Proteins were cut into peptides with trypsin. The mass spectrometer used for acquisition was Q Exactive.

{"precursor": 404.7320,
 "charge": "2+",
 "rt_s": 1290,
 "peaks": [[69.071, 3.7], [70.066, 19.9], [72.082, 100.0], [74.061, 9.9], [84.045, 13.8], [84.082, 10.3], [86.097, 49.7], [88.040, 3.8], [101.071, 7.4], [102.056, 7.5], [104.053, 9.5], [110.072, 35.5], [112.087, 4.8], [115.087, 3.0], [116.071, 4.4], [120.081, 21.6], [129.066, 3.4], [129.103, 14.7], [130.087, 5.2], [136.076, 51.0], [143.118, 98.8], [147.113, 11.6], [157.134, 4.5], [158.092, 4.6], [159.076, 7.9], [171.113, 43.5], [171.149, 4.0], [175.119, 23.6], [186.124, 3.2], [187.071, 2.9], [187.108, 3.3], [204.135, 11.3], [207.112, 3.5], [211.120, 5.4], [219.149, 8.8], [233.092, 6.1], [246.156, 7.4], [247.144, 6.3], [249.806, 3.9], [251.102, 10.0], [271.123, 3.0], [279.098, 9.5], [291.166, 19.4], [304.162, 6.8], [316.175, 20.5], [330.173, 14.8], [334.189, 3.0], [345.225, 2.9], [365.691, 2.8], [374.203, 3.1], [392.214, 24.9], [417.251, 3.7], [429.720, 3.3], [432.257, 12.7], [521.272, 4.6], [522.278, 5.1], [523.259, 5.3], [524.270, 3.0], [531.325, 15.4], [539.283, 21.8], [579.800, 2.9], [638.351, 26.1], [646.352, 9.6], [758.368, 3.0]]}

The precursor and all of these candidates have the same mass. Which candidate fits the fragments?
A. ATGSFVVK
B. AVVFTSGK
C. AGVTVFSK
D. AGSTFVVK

B, namely AVVFTSGK. Compare the matched b and y ions: 1 for A, 8 for B, 3 for C and 2 for D.

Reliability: confident
Labelled peaks: 72.082 is V immonium | 143.118 is a2 | 171.113 is b2 | 638.351 is y6 | 392.214 is y4 | 539.283 is y5 | 120.081 is F immonium | 291.166 is y3 | 129.103 is y1-H2O | 147.113 is y1 | 204.135 is y2 | 84.082 is K-NH3 immonium | 74.061 is T immonium | 219.149 is internal VF-CO | 247.144 is internal VF | 130.087 is y1-NH3 | 521.272 is y5-H2O | 417.251 is b4 | 187.108 is y2-NH3 | 186.124 is y2-H2O | 374.203 is y4-H2O